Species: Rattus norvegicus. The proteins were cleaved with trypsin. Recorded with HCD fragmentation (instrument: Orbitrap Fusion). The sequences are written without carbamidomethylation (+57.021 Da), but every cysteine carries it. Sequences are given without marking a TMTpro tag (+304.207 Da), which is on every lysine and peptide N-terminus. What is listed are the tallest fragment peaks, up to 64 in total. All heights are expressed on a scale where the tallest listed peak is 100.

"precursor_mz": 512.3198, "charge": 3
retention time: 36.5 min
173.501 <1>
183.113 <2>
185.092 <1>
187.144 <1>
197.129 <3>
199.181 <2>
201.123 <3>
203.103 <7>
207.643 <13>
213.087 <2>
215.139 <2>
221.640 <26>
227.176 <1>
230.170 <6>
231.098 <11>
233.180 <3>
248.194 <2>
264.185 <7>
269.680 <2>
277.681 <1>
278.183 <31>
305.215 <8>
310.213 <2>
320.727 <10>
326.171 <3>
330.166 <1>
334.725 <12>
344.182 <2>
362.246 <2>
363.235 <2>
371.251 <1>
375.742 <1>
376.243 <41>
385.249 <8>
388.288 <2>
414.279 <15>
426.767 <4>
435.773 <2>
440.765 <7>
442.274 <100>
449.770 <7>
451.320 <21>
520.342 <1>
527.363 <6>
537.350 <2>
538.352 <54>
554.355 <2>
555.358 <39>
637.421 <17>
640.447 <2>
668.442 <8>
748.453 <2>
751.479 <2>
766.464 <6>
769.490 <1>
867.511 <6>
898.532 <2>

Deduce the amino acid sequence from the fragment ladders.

A precursor at m/z 512.3198 with charge 3+ means a neutral mass of 1533.938 Da.

Series: y; read from: C-terminus; start: water plus a proton (19.018):
y1 451.320: +432.302 = K(+304.21)
y2 538.352: +87.032 = S
y3 637.421: +99.069 = V
y4 766.464: +129.043 = E
y5 867.511: +101.047 = T
Last y ion to whole peptide (MH+): 667.43 = an open gap

b-ion ladder, read starting at the N-terminus, from a single proton (1.007):
b1 442.274: +441.267 = H with the terminal +304.21
b2 555.358: +113.084 = L/I
b3 668.442: +113.084 = L/I
b4 769.490: +101.048 = T
b5 898.532: +129.042 = E
Difference between MH+ less water and the last b ion: 618.40 = an open gap

We match the spectrum to HLLTEVSK, calculated mass 1533.938 Da. These steps cannot tell L from I.

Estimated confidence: 0.99
Annotation: 451.320 -> y1, 538.352 -> y2, 269.680 -> y2 2+, 637.421 -> y3, 766.464 -> y4, 867.511 -> y5, 442.274 -> b1, 221.640 -> b1 2+, 555.358 -> b2, 278.183 -> b2 2+, 668.442 -> b3, 334.725 -> b3 2+, 769.490 -> b4, 385.249 -> b4 2+, 898.532 -> b5, 449.770 -> b5 2+, 520.342 -> y2-H2O, 310.213 -> y3-H2O 2+, 748.453 -> y4-H2O, 537.350 -> b2-H2O, 751.479 -> b4-H2O, 376.243 -> b4-H2O 2+, 440.765 -> b5-H2O 2+, 414.279 -> a1, 527.363 -> a2, 640.447 -> a3, 187.144 -> LT-CO internal, 197.129 -> LT-H2O internal, 199.181 -> LL-CO internal, 203.103 -> TE-CO internal, 213.087 -> TE-H2O internal, 215.139 -> LT internal, 227.176 -> LL internal, 231.098 -> TE internal, 326.171 -> LTE-H2O internal, 330.166 -> TEV internal, 344.182 -> LTE internal, 305.215 -> whole tag